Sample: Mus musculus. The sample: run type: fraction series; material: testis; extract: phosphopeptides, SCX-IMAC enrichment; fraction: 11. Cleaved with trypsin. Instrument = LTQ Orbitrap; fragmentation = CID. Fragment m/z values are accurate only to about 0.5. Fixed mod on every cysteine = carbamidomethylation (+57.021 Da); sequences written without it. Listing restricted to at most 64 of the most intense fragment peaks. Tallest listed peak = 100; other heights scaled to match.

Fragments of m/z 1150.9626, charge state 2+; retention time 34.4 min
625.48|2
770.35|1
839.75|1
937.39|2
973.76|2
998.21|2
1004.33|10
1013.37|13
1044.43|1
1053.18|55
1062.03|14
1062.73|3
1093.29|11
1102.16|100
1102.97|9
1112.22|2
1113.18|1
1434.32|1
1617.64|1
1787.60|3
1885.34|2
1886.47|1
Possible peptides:
* KQVREES[Phospho]GS[Phospho]S[Phospho]EEEAVLQR [85%]
* another sequence or form [15%]
Elemental formula: C83H144N27O43P3
Calculated monoisotopic mass: 2299.9124 Da
Mass error: -0.8 ppm
Protein match: HIRA-interacting protein 3 (Hirip3, Q8BLH7)
Precursor neutral mass: 2299.911 Da
Residues whose order the peaks leave open: K1-E6, G8-V15, L16-R18
Peak annotations:
625.48|2 none
770.35|1 b(6)+
839.75|1 none
937.39|2 b(7)+
973.76|2 none
998.21|2 none
1004.33|10 none
1013.37|13 none
1044.43|1 none
1053.18|55 none
1062.03|14 none
1062.73|3 none
1093.29|11 none
1102.16|100 prec-H3PO4++
1102.97|9 none
1112.22|2 none
1113.18|1 none
1434.32|1 none
1617.64|1 b(13)-H3PO4+
1787.60|3 b(15)-H3PO4+
1885.34|2 b(15)+
1886.47|1 b(15)+ isotope